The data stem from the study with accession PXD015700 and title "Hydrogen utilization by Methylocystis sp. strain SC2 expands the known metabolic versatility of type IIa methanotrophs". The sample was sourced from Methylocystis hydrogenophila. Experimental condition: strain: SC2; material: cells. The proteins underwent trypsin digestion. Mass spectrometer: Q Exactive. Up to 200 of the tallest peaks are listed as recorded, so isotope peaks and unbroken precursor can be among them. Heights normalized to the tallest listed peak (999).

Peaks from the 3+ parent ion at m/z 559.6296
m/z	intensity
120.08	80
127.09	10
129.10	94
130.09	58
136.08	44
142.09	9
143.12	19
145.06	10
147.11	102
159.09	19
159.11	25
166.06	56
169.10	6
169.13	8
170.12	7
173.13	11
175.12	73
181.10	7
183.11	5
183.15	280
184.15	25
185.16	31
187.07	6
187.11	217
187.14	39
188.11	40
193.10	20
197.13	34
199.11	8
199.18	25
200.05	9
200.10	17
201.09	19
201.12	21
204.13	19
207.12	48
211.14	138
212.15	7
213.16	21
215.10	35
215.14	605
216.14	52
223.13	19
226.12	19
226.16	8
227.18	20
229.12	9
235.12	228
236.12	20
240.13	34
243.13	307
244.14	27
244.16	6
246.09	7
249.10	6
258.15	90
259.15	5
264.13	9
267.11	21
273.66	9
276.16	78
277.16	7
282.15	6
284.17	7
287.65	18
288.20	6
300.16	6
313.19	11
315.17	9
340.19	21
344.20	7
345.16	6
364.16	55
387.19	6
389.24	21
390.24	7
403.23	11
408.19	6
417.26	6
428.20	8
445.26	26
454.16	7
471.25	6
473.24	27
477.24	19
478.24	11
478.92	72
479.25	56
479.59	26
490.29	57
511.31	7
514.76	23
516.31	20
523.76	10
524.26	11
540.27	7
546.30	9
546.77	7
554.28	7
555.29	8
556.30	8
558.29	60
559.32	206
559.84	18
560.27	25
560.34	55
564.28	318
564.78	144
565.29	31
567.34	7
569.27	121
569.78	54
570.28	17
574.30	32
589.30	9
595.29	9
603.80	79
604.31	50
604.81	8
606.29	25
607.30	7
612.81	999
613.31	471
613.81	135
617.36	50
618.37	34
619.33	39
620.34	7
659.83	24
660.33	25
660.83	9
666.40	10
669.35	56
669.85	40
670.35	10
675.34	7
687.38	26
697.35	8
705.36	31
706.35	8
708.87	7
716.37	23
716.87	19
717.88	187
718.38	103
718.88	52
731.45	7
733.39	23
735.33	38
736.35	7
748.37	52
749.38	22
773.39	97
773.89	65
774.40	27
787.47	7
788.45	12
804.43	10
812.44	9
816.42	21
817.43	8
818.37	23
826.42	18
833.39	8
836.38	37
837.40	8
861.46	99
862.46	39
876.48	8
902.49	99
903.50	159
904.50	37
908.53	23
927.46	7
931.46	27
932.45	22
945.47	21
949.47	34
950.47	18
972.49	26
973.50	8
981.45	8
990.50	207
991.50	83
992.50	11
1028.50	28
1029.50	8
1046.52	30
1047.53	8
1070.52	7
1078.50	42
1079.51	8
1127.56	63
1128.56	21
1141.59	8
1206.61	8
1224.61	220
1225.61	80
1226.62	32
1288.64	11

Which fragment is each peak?
y1 +K (147.11), y2 +E (276.16), y3 +I (389.24), y4 +T (490.29), y5 +E (619.33), y6 +E (748.37), y7 +L (861.46), y8 +E (990.50), y9 +H (1127.56), y9++ (564.28), y10 +P (1224.61), y10++ (612.81), y11++ +L (669.35), y12++ +P (717.88), y12+++ (478.92), b2 +IE (243.13), b3 +P (340.19), b6 +LPH (687.38), b6++ (344.20), b7 +E (816.42), b11 (1288.64), y1-H2O (129.10), y1-NH3 (130.09), y2-H2O (258.15), y8-H2O (972.49), y10-H2O (1206.61), y10-H2O++ (603.80), y12-H2O++ (708.87), y13-H2O++ (773.39), a2 (215.14), internal-PL-CO (183.15), internal-PH-CO (207.12), internal-PL (211.14), internal-PH (235.12), internal-HE-H2O (249.10), internal-HE (267.11), internal-PHE (364.16), internal-PLPH (445.26), internal-LPHE (477.24), internal-PLPHE (574.30), internal-PHELE (606.29), internal-PHELEE (735.33), internal-PL-CO M+1 (184.15), internal-PL M+1 (212.15), a2 M+1 (216.14), internal-PH M+1 (236.12), b2 M+1 (244.14), y2-H2O M+1 (259.15), y2 M+1 (277.16), y3 M+1 (390.24), y12+++ M+1 (479.25), y12+++ M+2 (479.59), y9++ M+1 (564.78), y9++ M+2 (565.29), y10-H2O++ M+1 (604.31), y10-H2O++ M+2 (604.81), internal-PHELE M+1 (607.30), y10++ M+1 (613.31), y10++ M+2 (613.81), y5 M+1 (620.34), y11++ M+1 (669.85), y11++ M+2 (670.35), y12++ M+1 (718.38), y12++ M+2 (718.88), y6 M+1 (749.38), y13-H2O++ M+1 (773.89), y13-H2O++ M+2 (774.40), b7 M+1 (817.43), y7 M+1 (862.46), y8-H2O M+1 (973.50), y8 M+1 (991.50), y8 M+2 (992.50), y9 M+1 (1128.56), y10 M+1 (1225.61), y10 M+2 (1226.62)

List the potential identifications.
IEPLPHELEETIEK, high